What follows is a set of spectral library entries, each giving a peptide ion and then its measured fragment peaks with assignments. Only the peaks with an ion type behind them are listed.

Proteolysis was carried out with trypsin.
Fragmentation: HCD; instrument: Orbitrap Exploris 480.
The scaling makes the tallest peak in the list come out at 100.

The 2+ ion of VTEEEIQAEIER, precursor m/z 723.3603
101.071[10] [imm Q]; 102.055[15] [imm E]
173.129[35] [a2]; 175.120[17] [y1]
183.114[26] [b2-H2O]; 201.124[29] [b2]
231.098[21] [int(TE)]; 259.094[15] [int(EE)]
304.163[12] [y2]; 312.158[23] [b3-H2O]
360.141[17] [int(TEE)]; 388.135[17] [int(EEE)]
417.250[22] [y3]; 459.205[9] [b4]
489.180[19] [int(TEEE)]; 546.289[28] [y4]
588.249[16] [b5]; 617.328[66] [y5]
727.373[9] [y6-H2O]; 728.362[15] [y6-NH3]
745.385[100] [y6]; 858.471[75] [y7]
987.510[53] [y8]; 1098.532[11] [y9-H2O]
1116.547[55] [y9]; 1227.579[10] [y10-H2O]
1245.597[47] [y10]; 1346.639[15] [y11]
Chance of being right: 0.99

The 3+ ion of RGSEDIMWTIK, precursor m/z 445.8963
102.055[7] [imm E]; 104.053[20] [imm M]
129.102[11] [y1-H2O]; 147.113[9] [y1]
159.092[8] [imm W]; 242.187[6] [y2-H2O]
260.196[11] [y2]; 361.245[12] [y3]
419.175[6] [int(MWT)]; 430.204[14] [b4]
545.231[100] [b5]; 547.323[33] [y4]
658.316[29] [b6]; 678.365[42] [y5]
789.351[5] [b7]
Chance of being right: 0.99